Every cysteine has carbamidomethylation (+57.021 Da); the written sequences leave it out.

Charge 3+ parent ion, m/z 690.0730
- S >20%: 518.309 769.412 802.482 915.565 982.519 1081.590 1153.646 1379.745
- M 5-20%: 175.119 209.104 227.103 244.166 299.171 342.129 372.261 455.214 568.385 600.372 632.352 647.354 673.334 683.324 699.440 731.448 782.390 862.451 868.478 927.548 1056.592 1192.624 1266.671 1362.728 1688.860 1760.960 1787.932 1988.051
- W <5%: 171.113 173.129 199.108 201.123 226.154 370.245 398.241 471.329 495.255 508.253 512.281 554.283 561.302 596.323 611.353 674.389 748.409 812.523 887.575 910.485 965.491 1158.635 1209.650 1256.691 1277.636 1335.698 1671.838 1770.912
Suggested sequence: KIGAVVYALPEDLVEVKPK
Estimated confidence: confident
Modified residues: none
Monoisotopic mass: 2067.1980 Da
Precursor error: -0.4 ppm
Bond coverage: 13 of 18
Order not shown by the fragments: K1-A4, P18-K19
Identified fragments: 1153.646 y10 | 802.482 b8 | 915.565 b9 | 342.129 int PED | 731.448 b7 | 600.372 y5 | 244.166 y2 | 568.385 b6 | 927.548 y8 | 699.440 y6 | 455.214 int LPED | 683.324 int PEDLVE | 372.261 y3 | 1056.592 y9 | 471.329 y4 | 812.523 y7 | 370.245 b4 | 1256.691 b12 | 554.283 int PEDLV | 226.154 b5-H2O²⁺ | 887.575 a9

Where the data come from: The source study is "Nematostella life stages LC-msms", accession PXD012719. The sample analysed here came from Nematostella vectensis. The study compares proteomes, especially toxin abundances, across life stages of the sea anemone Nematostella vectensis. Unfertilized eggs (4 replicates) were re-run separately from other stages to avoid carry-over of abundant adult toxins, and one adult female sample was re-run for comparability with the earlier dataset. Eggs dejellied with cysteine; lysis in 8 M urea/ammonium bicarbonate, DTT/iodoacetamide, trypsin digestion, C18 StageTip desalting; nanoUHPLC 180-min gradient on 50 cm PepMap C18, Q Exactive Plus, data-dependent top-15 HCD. The digestion used trypsin. Charge deconvolution was applied to those fragments whose charge was readable.